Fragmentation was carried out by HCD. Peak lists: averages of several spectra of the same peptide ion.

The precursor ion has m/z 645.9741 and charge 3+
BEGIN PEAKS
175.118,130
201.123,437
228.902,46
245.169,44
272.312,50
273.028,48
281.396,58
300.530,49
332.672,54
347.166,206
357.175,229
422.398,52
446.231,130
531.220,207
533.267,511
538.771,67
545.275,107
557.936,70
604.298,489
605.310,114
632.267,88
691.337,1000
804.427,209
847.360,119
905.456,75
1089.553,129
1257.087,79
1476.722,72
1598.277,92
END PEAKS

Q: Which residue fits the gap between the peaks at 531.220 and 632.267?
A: A difference of 101.047 is observed; it matches threonine (T), residue mass 101.048.

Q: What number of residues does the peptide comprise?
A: It has 18 residues.

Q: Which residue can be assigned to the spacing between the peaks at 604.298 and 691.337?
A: Subtraction gives 87.039, which matches the residue mass of serine (S) (87.032).

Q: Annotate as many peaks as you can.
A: 175.118 y1, 201.123 int. LS, 347.166 y3, 446.231 y4, 531.220 b4, 533.267 y5, 545.275 y11²⁺, 604.298 y6, 605.310 y6 isotope, 632.267 b5, 691.337 y7, 804.427 y8, 847.360 b7, 905.456 y9, 1089.553 y11

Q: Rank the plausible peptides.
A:
1. (+43.01)-DIQMTQSPSTLSASVGDR [confident]

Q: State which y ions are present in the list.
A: y1, y3, y4, y5, y6, y7, y8, y9 and y11.

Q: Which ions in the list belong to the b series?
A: b4, b5 and b7.

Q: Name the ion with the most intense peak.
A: The ion y7 gives the peak at m/z 691.337; it corresponds to the last 7 residues (SASVGDR), charge 1+.